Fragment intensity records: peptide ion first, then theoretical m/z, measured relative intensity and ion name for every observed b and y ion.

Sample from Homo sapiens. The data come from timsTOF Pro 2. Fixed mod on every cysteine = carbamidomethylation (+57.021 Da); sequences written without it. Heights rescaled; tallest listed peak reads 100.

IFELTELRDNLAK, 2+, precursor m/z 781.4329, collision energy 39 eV
218.150	90	y2
261.160	100	b2
390.202	94	b3
445.277	97	y4
503.286	61	b4
560.304	66	y5
604.334	66	b5
716.405	69	y6
829.489	74	y7
846.461	43	b7
958.532	57	y8
1059.579	45	y9
1117.589	53	b9
1172.663	32	y10
1231.632	82	b10
1301.706	50	y11

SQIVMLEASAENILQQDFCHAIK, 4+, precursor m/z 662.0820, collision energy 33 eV
428.250	61	b4
468.293	39	y4
559.291	56	b5
630.314	50	y10++
743.877	62	y12++
775.392	47	y6
801.417	63	b7
843.917	100	y14++
872.455	29	b8
890.419	37	y7
922.952	62	y16++
1018.477	57	y8
1109.535	44	y19++
1146.536	65	y9
1259.620	28	y10

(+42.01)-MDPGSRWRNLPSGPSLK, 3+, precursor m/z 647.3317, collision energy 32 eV
260.197	92	y2
456.761	80	y9++
501.303	43	y5
588.335	39	y6
685.388	31	y7
720.346	60	b12++
748.857	96	b13++
826.455	100	y15++
840.899	66	b15++
897.441	63	b16++

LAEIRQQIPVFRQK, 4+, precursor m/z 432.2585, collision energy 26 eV
275.171	13	y2
387.735	34	y6++
420.240	2	b7++
578.341	22	y4
650.386	22	y10++
677.409	27	y5
771.449	16	y12++
774.462	100	y6
839.473	10	b7
887.546	11	y7
1143.663	15	y9

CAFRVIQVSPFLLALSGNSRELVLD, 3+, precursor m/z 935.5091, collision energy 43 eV
247.129	67	y2
346.197	66	y3
438.231	51	b7++
459.281	70	y4
531.282	52	b9++
579.808	66	b10++
588.324	49	y5
634.313	43	b5
653.342	58	b11++
709.884	50	b12++
744.425	41	y6
747.397	65	b6
766.426	65	b13++
801.945	54	b14++
831.457	36	y7
858.487	58	b15++
875.456	57	b7
902.003	13	b16++
930.514	100	b17++
945.500	43	y8
974.524	63	b8
987.535	88	b18++
1002.521	93	y9
1029.565	5	y19++
1061.556	66	b9
1089.553	38	y10
1109.102	38	b20++
1173.623	46	b21++
1202.638	37	y11
1230.165	47	b22++
1273.675	34	y12
1279.699	92	b23++
1305.677	47	b11
1386.759	12	y13
1418.761	19	b12

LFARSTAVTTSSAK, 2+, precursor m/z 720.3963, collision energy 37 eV
218.150	100	y2
261.160	20	b2
305.182	18	y3
488.298	21	b4
493.262	40	y5
594.309	35	y6
676.378	24	b6
693.378	26	y7
747.415	32	b7
764.415	57	y8
846.483	31	b8
947.531	21	b9
1048.579	41	b10
1135.611	20	b11
1179.633	52	y12
1222.643	47	b12
1293.680	43	b13

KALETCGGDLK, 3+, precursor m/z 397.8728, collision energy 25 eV
313.223	100	b3
375.224	66	y3
432.245	64	y4
489.267	85	y5
543.314	93	b5
649.297	79	y6
750.345	57	y7
879.388	36	y8

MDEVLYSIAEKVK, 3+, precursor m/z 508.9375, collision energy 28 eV
246.181	61	y2
247.075	56	b2
287.682	67	y5++
374.276	35	y3
376.117	91	b3
469.271	81	y8++
475.186	36	b4
503.319	80	y4
525.813	33	y9++
574.356	100	y5
575.348	58	y10++
588.270	43	b5
639.869	52	y11++
687.440	45	y6
697.382	51	y12++
751.333	58	b6
774.472	25	y7
937.535	63	y8
1050.619	44	y9
1149.688	21	y10

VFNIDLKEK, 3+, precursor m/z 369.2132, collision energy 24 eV
276.155	71	y2
404.250	89	y3
503.782	58	y8++
517.334	100	y4
632.361	75	y5
745.445	66	y6
859.488	84	y7